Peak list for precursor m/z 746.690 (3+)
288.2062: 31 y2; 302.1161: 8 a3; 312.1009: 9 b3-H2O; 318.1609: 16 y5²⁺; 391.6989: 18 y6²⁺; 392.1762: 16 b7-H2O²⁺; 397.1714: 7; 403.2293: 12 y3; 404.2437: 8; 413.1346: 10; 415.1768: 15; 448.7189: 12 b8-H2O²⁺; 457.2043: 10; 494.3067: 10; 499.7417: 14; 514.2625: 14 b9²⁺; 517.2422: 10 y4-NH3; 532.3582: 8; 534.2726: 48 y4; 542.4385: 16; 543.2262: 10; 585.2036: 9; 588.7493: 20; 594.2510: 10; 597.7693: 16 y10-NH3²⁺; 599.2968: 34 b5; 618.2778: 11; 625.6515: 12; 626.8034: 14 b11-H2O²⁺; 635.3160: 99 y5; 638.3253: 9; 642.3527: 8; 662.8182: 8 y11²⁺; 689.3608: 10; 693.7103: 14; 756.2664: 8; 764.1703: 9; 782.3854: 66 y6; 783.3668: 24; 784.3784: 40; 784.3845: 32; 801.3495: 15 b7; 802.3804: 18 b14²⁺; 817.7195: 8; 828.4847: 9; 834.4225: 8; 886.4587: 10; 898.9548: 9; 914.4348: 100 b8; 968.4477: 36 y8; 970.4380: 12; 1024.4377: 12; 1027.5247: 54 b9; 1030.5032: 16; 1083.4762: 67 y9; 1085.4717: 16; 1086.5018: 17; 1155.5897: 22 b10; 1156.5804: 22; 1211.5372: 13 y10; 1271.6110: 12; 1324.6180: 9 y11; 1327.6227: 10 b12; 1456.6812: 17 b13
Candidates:
1. C[Pyro-carbamidomethyl]SVIRDSLLQDGEFTMDLR - fair
Measured neutral mass: 2237.048 Da

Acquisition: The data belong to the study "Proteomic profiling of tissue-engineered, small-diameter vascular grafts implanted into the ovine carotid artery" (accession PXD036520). The biological source of the sample is Ovis aries. Digest: trypsin. Data acquired on timsTOF Pro.